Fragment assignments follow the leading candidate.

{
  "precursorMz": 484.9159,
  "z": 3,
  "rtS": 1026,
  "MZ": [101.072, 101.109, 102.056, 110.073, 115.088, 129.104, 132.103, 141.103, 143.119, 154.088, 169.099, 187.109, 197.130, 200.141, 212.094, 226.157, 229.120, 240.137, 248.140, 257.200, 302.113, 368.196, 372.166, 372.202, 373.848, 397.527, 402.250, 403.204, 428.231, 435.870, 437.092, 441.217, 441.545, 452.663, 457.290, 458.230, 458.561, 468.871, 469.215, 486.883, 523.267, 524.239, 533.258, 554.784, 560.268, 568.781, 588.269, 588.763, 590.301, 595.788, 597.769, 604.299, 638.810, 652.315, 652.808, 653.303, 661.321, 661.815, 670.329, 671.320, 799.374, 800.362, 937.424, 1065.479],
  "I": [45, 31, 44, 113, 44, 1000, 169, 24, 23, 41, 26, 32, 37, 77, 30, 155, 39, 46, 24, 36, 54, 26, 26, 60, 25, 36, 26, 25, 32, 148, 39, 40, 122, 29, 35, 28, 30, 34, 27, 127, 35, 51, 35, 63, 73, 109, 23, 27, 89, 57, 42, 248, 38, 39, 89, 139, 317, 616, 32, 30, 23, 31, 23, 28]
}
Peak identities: {"Q immonium": 101.072, "a1": 101.109, "E immonium": 102.056, "H immonium": 110.073, "y1": 132.103, "y2-NH3": 229.120, "b2-H2O": 240.137, "b3-H2O": 368.196, "int REAA": 428.231, "b4": 523.267, "b8++": 533.258, "b9-NH3++": 560.268, "b9++": 568.781, "b10-NH3++": 595.788, "b10++": 604.299, "b5": 652.315, "b11-NH3++": 652.808, "b11-NH3++ 13C": 653.303, "b11++": 661.321}
Match: KEQHEQREAANL 99%
Chemical formula: C59H97N21O22
Monoisotopic mass: 1451.7117 Da
Mass error: +9.7 ppm
Intensity explained: 32%
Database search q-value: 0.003
Source protein: Golgi integral membrane protein 4 (GOLIM4, O00461)
Position in protein: 373-384
Protein's organism: Homo sapiens

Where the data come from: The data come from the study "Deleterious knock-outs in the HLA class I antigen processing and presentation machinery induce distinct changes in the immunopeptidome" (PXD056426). The origin of the sample is Homo sapiens. Conditions of this sample: strain: HAP1; material: cultured cells; extract: HLA class I immunopeptides (W6/32 immunoprecipitation). The peptides were analyzed without enzymatic digestion. The mass spectrometer used was Q Exactive HF, with HCD as the fragmentation method.